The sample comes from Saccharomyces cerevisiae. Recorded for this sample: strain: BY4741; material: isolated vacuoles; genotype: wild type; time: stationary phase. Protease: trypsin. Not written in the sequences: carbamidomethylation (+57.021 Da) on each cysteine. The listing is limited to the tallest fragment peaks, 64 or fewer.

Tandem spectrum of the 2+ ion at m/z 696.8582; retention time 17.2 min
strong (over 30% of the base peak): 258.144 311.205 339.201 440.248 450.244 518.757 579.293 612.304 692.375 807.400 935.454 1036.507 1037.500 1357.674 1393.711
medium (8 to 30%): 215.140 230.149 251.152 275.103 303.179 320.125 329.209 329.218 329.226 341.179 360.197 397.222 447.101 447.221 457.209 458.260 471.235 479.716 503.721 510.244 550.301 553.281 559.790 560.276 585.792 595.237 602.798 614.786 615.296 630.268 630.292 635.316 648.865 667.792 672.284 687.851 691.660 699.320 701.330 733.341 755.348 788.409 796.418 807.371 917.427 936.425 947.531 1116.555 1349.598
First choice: GLSVTQDLEFQR
Match confidence: near certain, 99%
Also possible: nothing close
Modified residues: none | Chemical formula: C60H97N17O21 | Explained intensity: 44% | Cleavages seen: 8 of 11 | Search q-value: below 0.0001 | From protein: Intermembrane lipid transfer protein VPS13 (VPS13, Q07878) | Species: Saccharomyces cerevisiae | Residues the ladder does not order: G1-S3, Q11-R12
Peaks accounted for:
- a3, 230.149
- b3, 258.144
- y2, 303.179
- b4-H2O, 339.201
- b5-H2O, 440.248
- y3, 450.244
- b5, 458.260
- y8-NH3^2, 510.244
- y8^2, 518.757
- y4, 579.293
- y10-H2O^2, 602.798
- prec-H2O^2, 687.851
- y5, 692.375
- b8-H2O, 796.418
- y6, 807.400
- y7, 935.454
- y8, 1036.507